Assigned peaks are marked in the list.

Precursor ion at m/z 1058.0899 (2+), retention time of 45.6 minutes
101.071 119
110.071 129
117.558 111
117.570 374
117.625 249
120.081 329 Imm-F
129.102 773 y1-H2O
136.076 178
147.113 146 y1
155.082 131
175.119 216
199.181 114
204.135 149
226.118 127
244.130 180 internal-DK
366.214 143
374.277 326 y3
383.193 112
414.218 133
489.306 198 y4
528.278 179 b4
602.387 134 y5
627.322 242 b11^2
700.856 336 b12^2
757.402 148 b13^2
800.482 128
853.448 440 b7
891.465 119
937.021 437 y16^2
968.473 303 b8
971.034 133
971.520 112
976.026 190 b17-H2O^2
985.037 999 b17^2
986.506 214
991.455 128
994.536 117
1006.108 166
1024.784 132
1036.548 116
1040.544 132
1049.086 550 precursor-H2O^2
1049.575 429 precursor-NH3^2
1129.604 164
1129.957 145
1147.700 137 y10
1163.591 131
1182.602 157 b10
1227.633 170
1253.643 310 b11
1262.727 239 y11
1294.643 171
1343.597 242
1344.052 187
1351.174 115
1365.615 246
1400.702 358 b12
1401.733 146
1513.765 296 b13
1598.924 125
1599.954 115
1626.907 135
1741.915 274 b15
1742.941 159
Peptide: LEERPIDDTIAFLIDKVK (confident)
Mods: none
Theoretical neutral mass: 2114.1623 Da
Precursor error: +1.4 ppm
Intensity explained: 57%
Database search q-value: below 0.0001
Neutral mass: 2114.165 Da
Order not shown by the fragments: L1-E2, E3-R4, P5-D7, T9-I10, K16-V17

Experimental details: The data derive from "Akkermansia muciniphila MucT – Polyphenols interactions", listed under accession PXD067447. Origin (species): Akkermansia muciniphila ATCC BAA-835. Experimental condition: strain: MucT (ATCC BAA-835); material: cells; medium: basal medium; treatment: vehicle control; time: 21 h. The enzyme used for digestion was trypsin. Precursors were fragmented using HCD; instrument: Orbitrap Exploris 480.